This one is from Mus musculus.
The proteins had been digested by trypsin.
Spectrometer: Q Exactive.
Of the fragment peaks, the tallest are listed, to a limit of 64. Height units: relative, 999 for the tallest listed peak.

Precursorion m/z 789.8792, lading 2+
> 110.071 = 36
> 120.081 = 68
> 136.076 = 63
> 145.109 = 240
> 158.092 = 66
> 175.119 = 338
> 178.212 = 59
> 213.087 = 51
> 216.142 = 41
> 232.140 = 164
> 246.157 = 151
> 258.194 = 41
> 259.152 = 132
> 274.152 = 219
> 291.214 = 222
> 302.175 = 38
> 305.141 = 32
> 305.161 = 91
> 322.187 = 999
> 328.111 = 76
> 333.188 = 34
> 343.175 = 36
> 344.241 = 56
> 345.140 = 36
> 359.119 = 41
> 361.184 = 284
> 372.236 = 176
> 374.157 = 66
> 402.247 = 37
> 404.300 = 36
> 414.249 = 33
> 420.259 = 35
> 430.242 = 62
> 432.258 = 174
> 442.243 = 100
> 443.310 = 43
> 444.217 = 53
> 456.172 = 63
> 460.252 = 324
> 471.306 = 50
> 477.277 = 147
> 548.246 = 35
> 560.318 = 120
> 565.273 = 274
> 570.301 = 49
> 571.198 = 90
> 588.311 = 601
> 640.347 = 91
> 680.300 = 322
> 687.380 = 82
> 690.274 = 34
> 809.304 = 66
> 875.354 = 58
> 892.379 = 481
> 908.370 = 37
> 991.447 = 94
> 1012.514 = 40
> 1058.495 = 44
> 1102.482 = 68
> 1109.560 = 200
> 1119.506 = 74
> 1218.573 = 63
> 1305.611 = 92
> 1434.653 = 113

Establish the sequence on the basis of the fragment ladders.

A neutral mass of 1577.744 Da follows from the precursor at m/z 789.8792 with charge 2+.

y ladder from the C-terminus, baseline water + proton = 19.018:
y1 175.119: +156.101 = R
y2 322.187: +147.068 = F
y4 565.273: +243.086 = a gap that may be D + Q, or E + N, or G + W (this step gives no order)
y5 680.300: +115.027 = D
y7 892.379: +212.079 = a gap that may be D + P (this step gives no order)
y8 991.447: +99.068 = V
y9 1119.506: +128.059 = Q
y10 1218.573: +99.067 = V
y11 1305.611: +87.038 = S
MH+ exceeds the last y ion by 273.14, corresponding to E with the terminal +144.10

b series (read from the N-terminus; start 1.007, a proton):
b1 274.152: +273.145 = E with the terminal +144.10
b2 361.184: +87.032 = S
b3 460.252: +99.068 = V
b4 588.311: +128.059 = Q
b5 687.380: +99.069 = V

That gives [+144.1021]-ESVQV<212.079>D<243.086>FR; these steps do not settle the rest.

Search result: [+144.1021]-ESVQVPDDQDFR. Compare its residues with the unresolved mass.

PD weighs 212.080, for the gap of 212.079.
QD weighs 243.086, for the gap of 243.086.
Its calculated mass is 1577.744 Da, and the precursor gives 1577.744.

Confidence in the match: 99%
Peak assignments:
mz,ion
120.081,immonium F
145.109,tag ion
158.092,y1-NH3
175.119,y1
213.087,int PD
246.157,a1
274.152,b1
305.161,y2-NH3
322.187,y2
328.111,int PDD
333.188,a2
343.175,b2-H2O
359.119,int DDQ
361.184,b2
432.258,a3
442.243,b3-H2O
456.172,int PDDQ
460.252,b3
548.246,y4-NH3
560.318,a4
565.273,y4
570.301,b4-H2O
571.198,int PDDQD
588.311,b4
680.300,y5
687.380,b5
875.354,y7-NH3
892.379,y7
991.447,y8
1102.482,y9-NH3
1119.506,y9
1218.573,y10
1305.611,y11